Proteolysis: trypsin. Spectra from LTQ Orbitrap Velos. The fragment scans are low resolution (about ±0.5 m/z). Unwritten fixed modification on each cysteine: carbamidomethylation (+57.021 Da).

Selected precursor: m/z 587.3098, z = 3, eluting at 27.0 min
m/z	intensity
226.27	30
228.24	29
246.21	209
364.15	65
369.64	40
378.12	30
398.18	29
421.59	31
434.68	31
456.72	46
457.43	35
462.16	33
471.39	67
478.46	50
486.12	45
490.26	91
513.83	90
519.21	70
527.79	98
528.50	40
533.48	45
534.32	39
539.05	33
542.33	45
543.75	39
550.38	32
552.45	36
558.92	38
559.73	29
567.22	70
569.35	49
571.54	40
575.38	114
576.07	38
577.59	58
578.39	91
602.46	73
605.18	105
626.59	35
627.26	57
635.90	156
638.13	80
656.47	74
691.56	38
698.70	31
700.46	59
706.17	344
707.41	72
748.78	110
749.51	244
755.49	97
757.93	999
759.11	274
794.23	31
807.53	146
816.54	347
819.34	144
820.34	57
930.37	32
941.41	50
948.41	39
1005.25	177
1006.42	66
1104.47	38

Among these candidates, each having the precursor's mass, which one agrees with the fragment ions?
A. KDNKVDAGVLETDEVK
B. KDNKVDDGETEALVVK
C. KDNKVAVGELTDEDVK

C (KDNKVAVGELTDEDVK). Matched b and y fragment ions: 10 for A, 8 for B and 24 for C.

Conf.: 99%
Assigned peaks: {"246.21": "y2", "471.39": "b9^2+", "486.12": "b4", "490.26": "y4", "527.79": "b10^2+", "578.39": "b11^2+", "605.18": "y5", "635.90": "b12^2+", "638.13": "y12^2+", "656.47": "b6", "700.46": "b13^2+", "706.17": "y6", "748.78": "b14-18^2+", "755.49": "b7", "757.93": "b14^2+", "807.53": "b15^2+ or y15-18^2+", "816.54": "y15^2+", "819.34": "y7", "820.34": "y7 iso1", "941.41": "b9", "948.41": "y8", "1005.25": "y9", "1006.42": "y9 iso1", "1104.47": "y10"}